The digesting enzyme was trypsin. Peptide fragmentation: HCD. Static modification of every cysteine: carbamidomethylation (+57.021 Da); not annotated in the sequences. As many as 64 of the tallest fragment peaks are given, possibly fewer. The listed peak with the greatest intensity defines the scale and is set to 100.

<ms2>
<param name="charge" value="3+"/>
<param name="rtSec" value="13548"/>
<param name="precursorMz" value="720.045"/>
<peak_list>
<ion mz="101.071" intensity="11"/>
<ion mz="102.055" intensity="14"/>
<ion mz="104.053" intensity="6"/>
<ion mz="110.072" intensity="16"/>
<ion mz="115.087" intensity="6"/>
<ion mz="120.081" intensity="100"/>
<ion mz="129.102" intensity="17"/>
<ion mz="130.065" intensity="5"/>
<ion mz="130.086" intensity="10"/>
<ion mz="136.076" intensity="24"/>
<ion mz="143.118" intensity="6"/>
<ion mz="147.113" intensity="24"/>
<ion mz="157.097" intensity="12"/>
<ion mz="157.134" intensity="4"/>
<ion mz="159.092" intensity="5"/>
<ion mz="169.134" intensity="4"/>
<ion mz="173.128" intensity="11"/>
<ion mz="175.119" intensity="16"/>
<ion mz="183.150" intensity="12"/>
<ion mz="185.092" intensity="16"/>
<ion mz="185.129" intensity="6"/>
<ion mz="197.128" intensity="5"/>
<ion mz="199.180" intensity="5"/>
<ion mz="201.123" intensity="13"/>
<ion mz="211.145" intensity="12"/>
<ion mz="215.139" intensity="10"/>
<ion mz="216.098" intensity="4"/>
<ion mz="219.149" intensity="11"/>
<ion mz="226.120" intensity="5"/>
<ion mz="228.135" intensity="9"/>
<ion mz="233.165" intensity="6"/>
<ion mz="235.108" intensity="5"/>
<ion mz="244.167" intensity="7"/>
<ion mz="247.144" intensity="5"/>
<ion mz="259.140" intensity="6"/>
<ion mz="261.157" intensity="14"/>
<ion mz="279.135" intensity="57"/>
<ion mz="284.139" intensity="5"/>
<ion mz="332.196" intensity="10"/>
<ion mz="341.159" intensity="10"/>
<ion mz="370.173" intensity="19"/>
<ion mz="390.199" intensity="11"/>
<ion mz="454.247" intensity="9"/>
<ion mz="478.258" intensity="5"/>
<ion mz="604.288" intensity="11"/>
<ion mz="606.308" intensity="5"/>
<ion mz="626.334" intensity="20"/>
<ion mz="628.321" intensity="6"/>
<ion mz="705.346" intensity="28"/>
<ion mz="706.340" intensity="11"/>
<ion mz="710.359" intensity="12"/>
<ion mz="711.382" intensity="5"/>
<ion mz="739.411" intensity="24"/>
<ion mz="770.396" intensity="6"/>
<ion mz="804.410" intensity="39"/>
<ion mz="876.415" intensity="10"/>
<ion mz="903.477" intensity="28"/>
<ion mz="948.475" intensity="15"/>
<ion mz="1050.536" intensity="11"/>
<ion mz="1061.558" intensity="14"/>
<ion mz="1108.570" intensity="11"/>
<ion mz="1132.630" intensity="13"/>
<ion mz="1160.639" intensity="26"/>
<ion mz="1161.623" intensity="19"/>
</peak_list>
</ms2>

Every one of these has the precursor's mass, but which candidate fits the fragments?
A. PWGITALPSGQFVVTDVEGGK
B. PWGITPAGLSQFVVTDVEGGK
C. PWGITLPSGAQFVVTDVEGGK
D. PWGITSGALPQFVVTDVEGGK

Option A: PWGITALPSGQFVVTDVEGGK. Series b and y, matched ions: 15 for A, 12 for B, 12 for C and 13 for D.

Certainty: 99%
Peak labels:
147.113: y1
261.157: y3
390.199: y4
604.288: y6
705.346: y7
804.410: y8
903.477: y9
1050.536: y10
710.359: y14²⁺
284.139: b2
341.159: b3
454.247: b4
626.334: b6
739.411: b7
1108.570: b11
129.102: y1-H2O
130.086: y1-NH3
157.097: internal-PS-CO
157.134: internal-AL-CO
173.128: internal-VT-CO
183.150: internal-LP-CO
185.092: internal-PS
185.129: internal-AL
197.128: internal-IT-H2O
201.123: internal-VT
211.145: internal-LP
215.139: internal-IT
219.149: internal-FV-CO
247.144: internal-FV
370.173: internal-PSGQ
101.071: imm(Q)
102.055: imm(E)
120.081: imm(F)
159.092: imm(W)